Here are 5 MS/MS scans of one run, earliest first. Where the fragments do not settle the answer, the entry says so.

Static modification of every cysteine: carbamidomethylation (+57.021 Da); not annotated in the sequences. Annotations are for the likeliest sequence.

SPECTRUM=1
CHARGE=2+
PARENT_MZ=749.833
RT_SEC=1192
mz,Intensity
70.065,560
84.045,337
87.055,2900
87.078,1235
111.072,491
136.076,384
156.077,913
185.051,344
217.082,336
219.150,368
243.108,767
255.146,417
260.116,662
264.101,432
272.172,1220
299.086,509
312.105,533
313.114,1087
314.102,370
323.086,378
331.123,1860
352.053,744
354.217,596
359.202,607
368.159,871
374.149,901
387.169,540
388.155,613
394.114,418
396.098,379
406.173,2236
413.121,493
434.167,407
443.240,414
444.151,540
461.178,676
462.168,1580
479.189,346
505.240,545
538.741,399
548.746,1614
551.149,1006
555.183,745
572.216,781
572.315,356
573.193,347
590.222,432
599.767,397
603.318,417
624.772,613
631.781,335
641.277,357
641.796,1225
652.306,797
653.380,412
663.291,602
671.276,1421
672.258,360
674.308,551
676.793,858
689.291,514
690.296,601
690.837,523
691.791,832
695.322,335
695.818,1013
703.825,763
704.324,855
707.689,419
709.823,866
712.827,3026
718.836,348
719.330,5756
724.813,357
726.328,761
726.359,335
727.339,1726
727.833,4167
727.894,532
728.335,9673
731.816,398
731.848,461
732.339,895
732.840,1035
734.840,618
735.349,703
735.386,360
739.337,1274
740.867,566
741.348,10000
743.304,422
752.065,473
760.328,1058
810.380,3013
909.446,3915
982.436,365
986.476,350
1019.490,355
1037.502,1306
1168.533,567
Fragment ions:
- y1, 156.077
- y2, 243.108
- y3, 406.173
- y4, 505.240
- y5, 652.306
- y6, 739.337
- y7, 810.380
- y8, 909.446
- y9, 1037.502
- y10, 1168.533
- y11(2+), 641.796
- b2, 217.082
- b3, 331.123
- b4, 462.168
- b5, 590.222
- b6, 689.291
- b7, 760.328
- y3-H2O, 388.155
- y9-H2O, 1019.490
- y12-NH3(2+), 676.793
- b3-H2O, 313.114
- b3-NH3, 314.102
- b4-H2O, 444.151
- b5-H2O, 572.216
- b5-NH3, 573.193
- b6-H2O, 671.276
- b6-NH3, 672.258
- b7-NH3, 743.304
- a4, 434.167
- int(NMQ), 374.149
- int(SNMQ), 461.178
- imm E-H2O, 84.045
- imm N, 87.055
- imm Y, 136.076
Best candidate: ESNMQVASFVYSH
Chance of being right: 99%
Modified residues: none
Monoisotopic mass: 1497.6558 Da
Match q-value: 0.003
Residues whose order the peaks leave open: E1-S2

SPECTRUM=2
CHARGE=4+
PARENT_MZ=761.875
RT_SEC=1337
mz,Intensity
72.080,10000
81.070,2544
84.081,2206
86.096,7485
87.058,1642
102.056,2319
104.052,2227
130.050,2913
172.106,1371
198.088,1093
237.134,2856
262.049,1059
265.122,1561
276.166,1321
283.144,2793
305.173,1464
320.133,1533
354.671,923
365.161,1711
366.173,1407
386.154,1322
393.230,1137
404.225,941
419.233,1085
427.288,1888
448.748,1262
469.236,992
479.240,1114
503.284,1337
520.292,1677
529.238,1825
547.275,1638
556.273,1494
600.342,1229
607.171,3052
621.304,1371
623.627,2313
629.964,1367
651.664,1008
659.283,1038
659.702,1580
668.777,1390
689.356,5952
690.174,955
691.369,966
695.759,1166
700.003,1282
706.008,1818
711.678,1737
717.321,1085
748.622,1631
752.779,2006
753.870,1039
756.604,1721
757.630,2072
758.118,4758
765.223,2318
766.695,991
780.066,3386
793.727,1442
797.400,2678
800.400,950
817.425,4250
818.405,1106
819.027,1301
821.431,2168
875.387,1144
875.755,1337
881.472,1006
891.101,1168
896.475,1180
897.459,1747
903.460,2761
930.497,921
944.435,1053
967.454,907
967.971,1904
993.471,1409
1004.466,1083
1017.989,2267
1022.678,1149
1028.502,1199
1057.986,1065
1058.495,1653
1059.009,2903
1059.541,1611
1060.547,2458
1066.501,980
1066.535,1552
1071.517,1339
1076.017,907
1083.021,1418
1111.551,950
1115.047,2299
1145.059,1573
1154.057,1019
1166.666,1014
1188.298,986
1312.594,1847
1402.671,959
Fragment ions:
- y2, 276.166
- y3, 404.225
- y4, 503.284
- y6, 689.356
- y7, 817.425
- y8, 930.497
- y9, 1059.541
- y14(2+), 821.431
- y17(2+), 1017.989
- b2, 237.134
- b6(2+), 305.173
- b8, 797.400
- b9, 896.475
- b11, 1111.551
- b11(2+), 556.273
- b18(2+), 993.471
- b19(2+), 1057.986
- y7-NH3, 800.400
- y18-NH3(2+), 1066.501
- b4-H2O, 419.233
- b11-H2O(2+), 547.275
- parent-NH3(4+), 757.630
- imm V, 72.080
- imm L/I, 86.096
- imm E, 102.056
- imm M, 104.052
- b19(2+) iso1, 1058.495
Best candidate: VHTVATMGVNTEYFQHAVEIQGEVQTR
Chance of being right: 99%
Modified residues: none
Monoisotopic mass: 3043.4822 Da
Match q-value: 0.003
Residues whose order the peaks leave open: V1-H2, T3-T6, M7-G8, E12-Y13, F14-V18, G22-E23, T26-R27

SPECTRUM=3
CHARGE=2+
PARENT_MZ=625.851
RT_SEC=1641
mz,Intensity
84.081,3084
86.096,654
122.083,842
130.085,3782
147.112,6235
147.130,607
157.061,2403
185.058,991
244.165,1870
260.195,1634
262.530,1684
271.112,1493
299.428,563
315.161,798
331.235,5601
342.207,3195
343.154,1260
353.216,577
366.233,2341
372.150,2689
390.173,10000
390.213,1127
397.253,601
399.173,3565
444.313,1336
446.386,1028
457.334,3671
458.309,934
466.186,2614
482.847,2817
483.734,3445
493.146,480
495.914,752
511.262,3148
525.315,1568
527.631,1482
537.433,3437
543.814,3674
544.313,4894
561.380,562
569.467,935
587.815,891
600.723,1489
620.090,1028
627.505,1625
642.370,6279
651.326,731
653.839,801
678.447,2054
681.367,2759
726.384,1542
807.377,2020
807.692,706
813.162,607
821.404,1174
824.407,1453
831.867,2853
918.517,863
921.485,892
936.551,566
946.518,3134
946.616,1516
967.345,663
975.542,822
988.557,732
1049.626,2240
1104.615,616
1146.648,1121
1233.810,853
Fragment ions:
- y1, 147.112
- y2, 260.195
- y3, 331.235
- y4, 444.313
- y8, 936.551
- y9, 1049.626
- y9(2+), 525.315
- b3, 315.161
- b4, 466.186
- b7, 807.377
- y1-NH3, 130.085
- y8-H2O, 918.517
- y10-NH3, 1146.648
- b2-NH3, 185.058
- imm K-NH3, 84.081
- imm L/I, 86.096
Best candidate: SNIEEVLLALK with a sodium ion in place of a proton (+21.982 Da); the site is not settled
Chance of being right: 90%

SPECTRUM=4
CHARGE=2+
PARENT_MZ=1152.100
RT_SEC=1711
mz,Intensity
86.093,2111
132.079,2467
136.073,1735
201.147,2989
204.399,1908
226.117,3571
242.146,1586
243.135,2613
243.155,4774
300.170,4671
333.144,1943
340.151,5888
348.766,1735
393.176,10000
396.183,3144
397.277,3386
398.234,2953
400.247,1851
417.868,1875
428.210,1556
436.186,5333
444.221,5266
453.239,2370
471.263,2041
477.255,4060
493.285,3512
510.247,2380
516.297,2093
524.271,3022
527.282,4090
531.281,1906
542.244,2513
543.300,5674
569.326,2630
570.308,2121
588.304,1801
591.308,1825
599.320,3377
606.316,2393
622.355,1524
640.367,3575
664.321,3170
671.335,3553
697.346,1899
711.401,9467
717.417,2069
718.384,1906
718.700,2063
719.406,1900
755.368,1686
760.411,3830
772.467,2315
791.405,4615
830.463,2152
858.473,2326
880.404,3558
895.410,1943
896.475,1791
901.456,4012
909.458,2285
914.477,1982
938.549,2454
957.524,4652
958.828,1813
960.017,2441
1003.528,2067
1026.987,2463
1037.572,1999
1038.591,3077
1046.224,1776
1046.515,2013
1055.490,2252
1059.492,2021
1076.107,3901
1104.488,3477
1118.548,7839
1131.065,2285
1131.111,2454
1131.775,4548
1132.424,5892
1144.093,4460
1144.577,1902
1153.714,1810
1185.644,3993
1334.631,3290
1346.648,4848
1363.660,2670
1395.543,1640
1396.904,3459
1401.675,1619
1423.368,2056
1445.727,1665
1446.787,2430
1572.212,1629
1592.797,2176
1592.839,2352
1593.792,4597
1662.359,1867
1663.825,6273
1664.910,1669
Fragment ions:
- y4, 477.255
- y6, 718.384
- y9, 1003.528
- y10, 1118.548
- y12, 1346.648
- y13, 1445.727
- y14, 1592.797
- y15, 1663.825
- b4, 398.234
- b5, 527.282
- b6, 640.367
- b7, 711.401
- b8, 858.473
- b9, 957.524
- b11, 1185.644
- b5-NH3, 510.247
- b6-H2O, 622.355
- int(LGQE), 428.210
Best candidate: VLGQEIAFVDIDN[Deamidated]GIIQQAMK
Chance of being right: 90%
Modified residues: deamidation on N13
Monoisotopic mass: 2302.1879 Da
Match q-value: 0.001
Residues whose order the peaks leave open: V1-Q4, D10-I11, N13-I15, I16-Q17, Q18-K21

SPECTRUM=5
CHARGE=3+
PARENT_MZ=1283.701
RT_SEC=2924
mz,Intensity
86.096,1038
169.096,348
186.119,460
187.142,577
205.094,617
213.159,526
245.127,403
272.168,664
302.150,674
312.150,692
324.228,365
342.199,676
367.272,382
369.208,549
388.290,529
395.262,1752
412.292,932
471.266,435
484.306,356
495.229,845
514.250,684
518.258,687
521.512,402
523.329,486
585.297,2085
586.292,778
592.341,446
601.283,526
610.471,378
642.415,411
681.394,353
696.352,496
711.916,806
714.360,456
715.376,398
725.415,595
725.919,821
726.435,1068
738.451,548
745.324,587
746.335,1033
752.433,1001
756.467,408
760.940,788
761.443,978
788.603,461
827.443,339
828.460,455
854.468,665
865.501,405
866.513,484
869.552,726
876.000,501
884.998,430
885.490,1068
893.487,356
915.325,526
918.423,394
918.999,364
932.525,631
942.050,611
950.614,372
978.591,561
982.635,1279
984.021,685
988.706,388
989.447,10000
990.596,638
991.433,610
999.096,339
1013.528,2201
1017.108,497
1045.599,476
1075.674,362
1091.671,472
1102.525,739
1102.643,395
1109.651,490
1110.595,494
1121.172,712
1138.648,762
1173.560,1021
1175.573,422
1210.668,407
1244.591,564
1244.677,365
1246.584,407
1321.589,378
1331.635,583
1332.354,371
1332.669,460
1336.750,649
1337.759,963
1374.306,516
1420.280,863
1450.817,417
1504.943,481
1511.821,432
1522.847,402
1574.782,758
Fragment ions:
- y2, 272.168
- y5, 585.297
- y6, 745.324
- y8, 989.447
- y8(2+), 495.229
- y9, 1102.525
- y10, 1173.560
- y11, 1244.591
- y12, 1331.635
- y18(2+), 984.021
- b2, 213.159
- b5, 484.306
- b7, 714.360
- b8, 827.443
- b9, 1013.528
- b10, 1110.595
- b12, 1336.750
- b7-H2O, 696.352
- int(PLL), 324.228
- int(IIPA), 395.262
- imm L/I, 86.096
- b12 iso1, 1337.759
Best candidate: VILGTDDLWPLLLAFTIIPAILQSAALPFCPESPR picked at isotope +1
Chance of being right: 50%
Not ruled out: VILGTDDLWPLLLAFTIIPAILQ[Deamidated]SAALPFCPESPR (prob. 25%); another sequence or form (prob. 25%)
A deamidated peptide is hard to tell from a heavier isotope of the unmodified one.

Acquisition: For digestion, trypsin was used. For these spectra the fragmentation method was CID.